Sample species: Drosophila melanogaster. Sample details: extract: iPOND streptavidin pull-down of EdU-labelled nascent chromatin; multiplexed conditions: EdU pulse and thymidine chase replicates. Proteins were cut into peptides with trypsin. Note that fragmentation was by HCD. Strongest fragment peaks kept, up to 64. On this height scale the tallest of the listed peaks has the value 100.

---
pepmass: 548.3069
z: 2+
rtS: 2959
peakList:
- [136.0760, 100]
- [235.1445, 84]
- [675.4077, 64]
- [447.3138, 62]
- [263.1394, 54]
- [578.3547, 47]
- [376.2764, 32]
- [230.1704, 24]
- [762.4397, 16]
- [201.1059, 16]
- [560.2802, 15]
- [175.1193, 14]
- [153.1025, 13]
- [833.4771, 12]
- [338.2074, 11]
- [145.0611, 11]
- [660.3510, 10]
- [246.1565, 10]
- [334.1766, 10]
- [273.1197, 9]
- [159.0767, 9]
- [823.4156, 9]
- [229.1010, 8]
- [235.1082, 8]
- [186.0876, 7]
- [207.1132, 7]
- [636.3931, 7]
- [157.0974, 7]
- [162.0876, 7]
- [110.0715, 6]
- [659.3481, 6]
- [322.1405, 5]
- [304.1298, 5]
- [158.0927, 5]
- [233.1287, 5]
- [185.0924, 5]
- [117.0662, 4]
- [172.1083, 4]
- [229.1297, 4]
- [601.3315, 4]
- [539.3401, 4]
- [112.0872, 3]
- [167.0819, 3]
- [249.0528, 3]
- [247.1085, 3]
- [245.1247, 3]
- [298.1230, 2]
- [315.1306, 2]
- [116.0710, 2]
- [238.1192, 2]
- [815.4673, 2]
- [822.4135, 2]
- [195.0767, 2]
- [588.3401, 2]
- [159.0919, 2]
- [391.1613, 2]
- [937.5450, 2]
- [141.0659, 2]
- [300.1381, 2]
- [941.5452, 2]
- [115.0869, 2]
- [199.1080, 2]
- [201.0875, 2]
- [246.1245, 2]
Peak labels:
y1 +K[TMT6plex]: 376.2764
y2 +A: 447.3138
y3 +M: 578.3547
y4 +P: 675.4077
y4^2: 338.2074
y5 +S: 762.4397
y6 +A: 833.4771
b2 +VY: 263.1394
b3 +A: 334.1766
y6-H2O: 815.4673
a2: 235.1445
int(AS-H2O): 141.0659
int(SP-CO): 157.0974
int(AS): 159.0767
int(SP-H2O): 167.0819
int(SP): 185.0924
int(PM-CO): 201.1059
int(YA-CO): 207.1132
int(PM): 229.1010
int(YA): 235.1082
int(PMA): 300.1381
int(YAS-H2O): 304.1298
int(YAS): 322.1405
immonium Y: 136.0760
cleaved tag: 230.1704
Sequence: VYASPMAK[TMT6plex], 99%
Elemental formula: C47[13C]4H83N10[15N]O13S
Calculated mass: 1094.5997 Da
Precursor error: -0.4 ppm
Explained intensity: 75%
Cleavages seen: 6 of 7
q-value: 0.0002
From protein: dihydrolipoyllysine-residue acetyltransferase (Dlat, Q9VM14)
Location: 225-232
Observed mass: 1094.599 Da